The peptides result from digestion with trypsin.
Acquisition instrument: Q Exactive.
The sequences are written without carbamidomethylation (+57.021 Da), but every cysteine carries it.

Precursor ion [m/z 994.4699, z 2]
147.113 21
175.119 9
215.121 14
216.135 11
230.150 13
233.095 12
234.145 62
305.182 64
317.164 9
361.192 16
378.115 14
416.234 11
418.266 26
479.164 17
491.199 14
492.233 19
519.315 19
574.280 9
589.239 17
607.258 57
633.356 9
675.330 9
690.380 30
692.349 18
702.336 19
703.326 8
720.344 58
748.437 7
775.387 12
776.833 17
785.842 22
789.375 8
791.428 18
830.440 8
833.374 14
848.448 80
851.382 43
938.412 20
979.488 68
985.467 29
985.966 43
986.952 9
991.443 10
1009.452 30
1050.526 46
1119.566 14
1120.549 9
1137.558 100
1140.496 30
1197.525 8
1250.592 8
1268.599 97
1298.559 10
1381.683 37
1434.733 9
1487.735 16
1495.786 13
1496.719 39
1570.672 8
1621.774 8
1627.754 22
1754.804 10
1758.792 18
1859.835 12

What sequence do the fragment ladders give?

From precursor m/z 994.4699 and charge 2+, the neutral mass comes to 1986.925 Da.

y-ion ladder, read starting at the C-terminus, from H2O plus a proton (19.018):
y1 147.113: +128.095 = K
y2 234.145: +87.032 = S
y3 305.182: +71.037 = A
y4 418.266: +113.084 = L/I
y5 519.315: +101.049 = T
y6 633.356: +114.041 = N
y7 690.380: +57.024 = G
y8 791.428: +101.048 = T
y9 848.448: +57.020 = G
y10 979.488: +131.040 = M
y11 1050.526: +71.038 = A
y12 1137.558: +87.032 = S
y13 1268.599: +131.041 = M
y14 1381.683: +113.084 = L/I
y15 1496.719: +115.036 = D
y16 1627.754: +131.035 = M
y17 1758.792: +131.038 = M
y18 1859.835: +101.043 = T
From the final y ion to the full peptide (MH+): 128.10 = K

b series, read from the N-terminus, starting from a proton (1.007):
b2 230.150: +229.143 = a gap that may be K + T (this step gives no order)
b3 361.192: +131.042 = M
b4 492.233: +131.041 = M
b5 607.258: +115.025 = D
b6 720.344: +113.086 = L/I
b7 851.382: +131.038 = M
b8 938.412: +87.030 = S
b9 1009.452: +71.040 = A
b10 1140.496: +131.044 = M
b11 1197.525: +57.029 = G
b12 1298.559: +101.034 = T
b ion 1570.672: +272.113 = residues left unassigned
b ion 1754.804: +184.132 = a gap that may be A + L/I (this step gives no order)
MH+ less water exceeds the last b ion by 215.12, corresponding to a gap that may be K + S (this step gives no order)

We match the spectrum to KTMMDIMSAMGTGNTLASK, calculated mass 1986.925 Da. The masses do not tell L from I, so that choice is not read from the ladders.

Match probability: 0.99
Assignments: 147.113 -> y1; 216.135 -> y2-18; 230.150 -> b2; 233.095 -> internal TM; 234.145 -> y2; 305.182 -> y3; 361.192 -> b3; 378.115 -> internal MMD; 418.266 -> y4; 479.164 -> internal TMMD; 491.199 -> internal MMDI; 492.233 -> b4; 519.315 -> y5; 607.258 -> b5; 633.356 -> y6; 690.380 -> y7; 692.349 -> a6; 702.336 -> b6-18; 720.344 -> b6; 776.833 -> b15-18^2; 785.842 -> b15^2; 791.428 -> y8; 830.440 -> y9-18; 833.374 -> b7-18; 848.448 -> y9; 851.382 -> b7; 938.412 -> b8; 979.488 -> y10; 985.467 -> precursor-18^2; 985.966 -> precursor-17^2; 991.443 -> b9-18; 1009.452 -> b9; 1050.526 -> y11; 1137.558 -> y12; 1140.496 -> b10; 1197.525 -> b11; 1250.592 -> y13-18; 1268.599 -> y13; 1298.559 -> b12; 1381.683 -> y14; 1496.719 -> y15; 1570.672 -> b15; 1627.754 -> y16; 1754.804 -> b17; 1758.792 -> y17; 1859.835 -> y18